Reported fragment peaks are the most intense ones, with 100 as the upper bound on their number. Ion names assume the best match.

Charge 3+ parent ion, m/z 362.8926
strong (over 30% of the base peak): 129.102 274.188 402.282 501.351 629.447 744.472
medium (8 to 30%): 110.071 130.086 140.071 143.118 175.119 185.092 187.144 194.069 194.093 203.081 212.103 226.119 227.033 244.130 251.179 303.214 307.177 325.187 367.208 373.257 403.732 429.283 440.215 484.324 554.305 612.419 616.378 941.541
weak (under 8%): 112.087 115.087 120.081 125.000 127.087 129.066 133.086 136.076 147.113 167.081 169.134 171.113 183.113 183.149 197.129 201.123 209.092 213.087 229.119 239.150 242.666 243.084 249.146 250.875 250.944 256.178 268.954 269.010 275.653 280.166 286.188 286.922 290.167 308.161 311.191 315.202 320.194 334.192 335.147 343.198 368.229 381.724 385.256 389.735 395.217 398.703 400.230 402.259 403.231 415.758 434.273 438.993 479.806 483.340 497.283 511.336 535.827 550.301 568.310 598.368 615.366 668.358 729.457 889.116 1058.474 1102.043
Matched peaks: 112.087 -> R-NH3 immonium; 129.102 -> y1-H2O; 130.086 -> y1-NH3; 147.113 -> y1; 201.123 -> internal LD-CO; 212.103 -> b2-H2O; 213.087 -> b2-NH3; 229.119 -> internal LD; 242.666 -> y4-NH3 2+; 244.130 -> internal DK; 251.179 -> y4 2+; 256.178 -> internal VR; 286.188 -> y2-NH3; 303.214 -> y2; 315.202 -> a3; 325.187 -> b3-H2O; 334.192 -> b6-H2O 2+; 343.198 -> b3; 385.256 -> y3-NH3; 402.282 -> y3; 429.283 -> y7 2+; 440.215 -> b4-H2O; 479.806 -> y8 2+; 483.340 -> y4-H2O; 484.324 -> y4-NH3; 501.351 -> y4; 568.310 -> b5-H2O; 612.419 -> y5-NH3; 629.447 -> y5; 668.358 -> b6-NH3; 744.472 -> y6
Plausible peptides:
1. QTLDKVVRK | 0.99
Error: +0.3 ppm; Share of listed intensity explained: 52%; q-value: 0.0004; Source protein: Phosphorylase b kinase regulatory subunit beta (PHKB, Q93100); Location: 315-323; Taxon: Homo sapiens; Order not fixed by the main ion series: none

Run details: Species of origin: Homo sapiens. Frozen tumor tissue homogenized in CHAPS lysis buffer; MHC I complexes immunoprecipitated with W6/32 antibody beads, acid-eluted, peptides desalted on C18 stage tips; label-free nanoLC-MS/MS (C18, positive mode) on Q Exactive HF or Orbitrap Exploris 480. Recorded for this sample: material: lung tumor tissue; clinical group: non-small cell lung carcinoma; extract: MHC class I immunoprecipitation (W6/32), eluted peptides. Undigested sample; no protease applied.